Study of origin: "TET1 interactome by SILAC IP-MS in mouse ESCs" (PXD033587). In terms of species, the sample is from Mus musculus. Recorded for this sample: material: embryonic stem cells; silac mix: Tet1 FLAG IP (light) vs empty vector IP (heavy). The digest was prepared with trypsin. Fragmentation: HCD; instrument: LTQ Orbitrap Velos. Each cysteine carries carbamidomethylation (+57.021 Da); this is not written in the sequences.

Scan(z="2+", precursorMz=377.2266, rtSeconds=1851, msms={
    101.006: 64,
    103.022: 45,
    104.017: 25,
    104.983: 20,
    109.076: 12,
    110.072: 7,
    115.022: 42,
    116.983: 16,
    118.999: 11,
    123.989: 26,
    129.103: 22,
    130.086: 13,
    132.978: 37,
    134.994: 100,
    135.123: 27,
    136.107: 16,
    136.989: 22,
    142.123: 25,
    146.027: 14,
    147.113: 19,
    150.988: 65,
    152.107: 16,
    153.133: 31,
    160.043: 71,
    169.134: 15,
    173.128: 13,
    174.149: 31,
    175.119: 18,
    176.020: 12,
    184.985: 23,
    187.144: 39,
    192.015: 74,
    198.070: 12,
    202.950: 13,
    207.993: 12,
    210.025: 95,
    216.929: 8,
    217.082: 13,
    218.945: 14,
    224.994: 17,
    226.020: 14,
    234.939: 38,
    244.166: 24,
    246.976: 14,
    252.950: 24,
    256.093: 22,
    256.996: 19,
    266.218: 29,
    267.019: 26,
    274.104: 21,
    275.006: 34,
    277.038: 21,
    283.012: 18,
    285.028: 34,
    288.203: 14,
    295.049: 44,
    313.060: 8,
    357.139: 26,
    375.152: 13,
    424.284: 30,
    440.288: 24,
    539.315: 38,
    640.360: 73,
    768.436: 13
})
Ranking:
  LTDSALK[Label:13C(6)], probability 90%
Modified residues: a heavy SILAC label on K7 | Molecular formula: C26[13C]6H58N8O12 | Monoisotopic mass: 752.4375 Da | Mass error: +1.5 ppm | Intensity explained: 16% | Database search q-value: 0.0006 | Protein's organism: Mus musculus | Residues the ladder does not order: S4-A5
Assigned peaks: y1-H2O = 135.123, y1-NH3 = 136.107, y1 = 153.133, a2 = 187.144, y2 = 266.218, y4 = 424.284, y5 = 539.315, y6 = 640.360